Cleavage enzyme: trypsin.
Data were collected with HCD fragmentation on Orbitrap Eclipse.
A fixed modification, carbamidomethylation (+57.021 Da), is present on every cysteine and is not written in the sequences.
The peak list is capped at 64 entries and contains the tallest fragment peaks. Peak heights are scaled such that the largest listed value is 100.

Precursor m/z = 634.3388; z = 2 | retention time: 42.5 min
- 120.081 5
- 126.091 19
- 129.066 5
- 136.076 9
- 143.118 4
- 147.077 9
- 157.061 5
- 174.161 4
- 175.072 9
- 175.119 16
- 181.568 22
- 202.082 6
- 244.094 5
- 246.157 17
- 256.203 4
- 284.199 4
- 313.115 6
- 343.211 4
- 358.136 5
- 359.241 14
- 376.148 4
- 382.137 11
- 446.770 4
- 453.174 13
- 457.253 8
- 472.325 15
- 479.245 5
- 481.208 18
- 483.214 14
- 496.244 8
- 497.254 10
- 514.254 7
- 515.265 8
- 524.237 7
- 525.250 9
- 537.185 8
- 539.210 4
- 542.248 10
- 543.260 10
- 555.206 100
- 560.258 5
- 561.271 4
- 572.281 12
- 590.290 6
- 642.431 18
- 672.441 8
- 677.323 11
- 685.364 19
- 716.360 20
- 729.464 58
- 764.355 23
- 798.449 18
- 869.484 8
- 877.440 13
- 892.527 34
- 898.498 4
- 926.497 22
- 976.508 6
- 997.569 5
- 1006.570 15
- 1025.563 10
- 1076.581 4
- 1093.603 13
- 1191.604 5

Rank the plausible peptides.
SSSNYSK(+42.01)LLAR
Match confidence: near certain
Next best: nothing close

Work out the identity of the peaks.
{"175.119": "y1", "246.157": "y2", "359.241": "y3", "472.325": "y4", "642.431": "y5", "729.464": "y6", "892.527": "y7", "446.770": "y7 2+", "1006.570": "y8", "1093.603": "y9", "175.072": "b2", "376.148": "b4", "539.210": "b5", "1076.581": "y9-NH3", "157.061": "b2-H2O", "244.094": "b3-H2O", "358.136": "b4-H2O", "147.077": "a2", "126.091": "immonium K(ac)-NH3", "136.076": "immonium Y", "143.118": "immonium K(ac)"}

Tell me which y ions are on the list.
y1, y2, y3, y4, y5, y6, y7, y8 and y9.